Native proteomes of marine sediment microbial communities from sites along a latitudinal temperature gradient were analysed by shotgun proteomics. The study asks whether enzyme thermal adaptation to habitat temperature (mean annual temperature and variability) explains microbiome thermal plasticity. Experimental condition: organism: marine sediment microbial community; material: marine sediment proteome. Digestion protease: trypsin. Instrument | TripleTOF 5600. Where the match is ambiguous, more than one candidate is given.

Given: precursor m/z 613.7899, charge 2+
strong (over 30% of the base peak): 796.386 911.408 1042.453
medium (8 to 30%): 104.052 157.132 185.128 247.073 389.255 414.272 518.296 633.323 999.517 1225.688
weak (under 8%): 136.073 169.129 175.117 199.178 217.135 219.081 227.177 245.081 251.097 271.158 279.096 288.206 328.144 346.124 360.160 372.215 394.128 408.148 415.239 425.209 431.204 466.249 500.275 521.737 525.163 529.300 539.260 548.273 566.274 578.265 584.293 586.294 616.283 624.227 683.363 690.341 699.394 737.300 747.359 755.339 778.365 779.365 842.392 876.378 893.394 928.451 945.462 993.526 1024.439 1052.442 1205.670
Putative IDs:
1. ALMDYDETLR: 99%
Chemical formula: C52H83N13O19S | Precursor error: +0.3 ppm | Matched intensity: 77% | Backbone bonds with an ion: 9 of 9 | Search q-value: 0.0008 | Neutral mass: 1225.565 Da
Assignments: 175.12 y1 +R, 288.21 y2 +L, 389.26 y3 +T, 518.30 y4 +E, 633.32 y5 +D, 796.39 y6 +Y, 911.41 y7 +D, 1042.45 y8 +M, 521.74 y8^2+, 578.27 y9^2+ +L, 185.13 b2 +AL, 431.20 b4 +MD, 1052.44 b9, 500.28 y4-18, 616.28 y5-17, 778.37 y6-18, 779.37 y6-17, 893.39 y7-18, 1024.44 y8-18, 157.13 a2, 279.10 int DY, 346.12 int DET, 360.16 int LMD, 394.13 int DYD, 525.16 int MDYD, 104.05 imm M